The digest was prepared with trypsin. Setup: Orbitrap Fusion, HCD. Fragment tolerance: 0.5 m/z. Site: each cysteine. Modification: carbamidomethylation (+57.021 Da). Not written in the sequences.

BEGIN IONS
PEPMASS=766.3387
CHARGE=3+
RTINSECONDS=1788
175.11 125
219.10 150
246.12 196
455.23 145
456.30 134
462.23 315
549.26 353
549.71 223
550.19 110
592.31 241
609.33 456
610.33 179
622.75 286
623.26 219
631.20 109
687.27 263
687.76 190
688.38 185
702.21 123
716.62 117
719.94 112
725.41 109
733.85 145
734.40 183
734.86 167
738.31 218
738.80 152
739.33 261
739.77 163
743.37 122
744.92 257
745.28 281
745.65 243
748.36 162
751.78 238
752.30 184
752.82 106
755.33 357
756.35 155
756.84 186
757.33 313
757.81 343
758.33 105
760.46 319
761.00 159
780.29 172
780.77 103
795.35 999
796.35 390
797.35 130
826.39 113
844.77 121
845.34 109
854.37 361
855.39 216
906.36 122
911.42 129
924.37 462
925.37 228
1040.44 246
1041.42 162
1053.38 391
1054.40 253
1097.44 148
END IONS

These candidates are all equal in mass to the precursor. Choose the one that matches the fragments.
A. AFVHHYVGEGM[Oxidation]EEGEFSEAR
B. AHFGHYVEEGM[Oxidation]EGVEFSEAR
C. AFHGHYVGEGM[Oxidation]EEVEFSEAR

AFVHHYVGEGM[Oxidation]EEGEFSEAR, candidate A. The counts of b and y ions that match are 23 for A, 10 for B and 11 for C.

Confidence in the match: very strong, 99%
Peak identities:
m/z 795.35: y7
m/z 924.37: y8
m/z 609.33: y5
m/z 1053.38: y9
m/z 796.35: y7+i
m/z 854.37: b7
m/z 755.33: b6
m/z 549.26: b10²⁺
m/z 760.46: p-H2O³⁺
m/z 462.23: y4
m/z 622.75: b11²⁺
m/z 687.27: b12²⁺
m/z 1054.40: y9+i
m/z 1040.44: b9
m/z 592.31: b5
m/z 751.78: b13²⁺
m/z 925.37: y8+i
m/z 738.31: y6
m/z 855.39: b7+i
m/z 246.12: y2
m/z 610.33: y5+i
m/z 780.29: b14²⁺
m/z 1041.42: b9+i
m/z 756.35: b6+i
m/z 219.10: b2
m/z 1097.44: b10
m/z 455.23: b4
m/z 911.42: b8
m/z 175.11: y1
m/z 906.36: y8-H2O
m/z 826.39: a7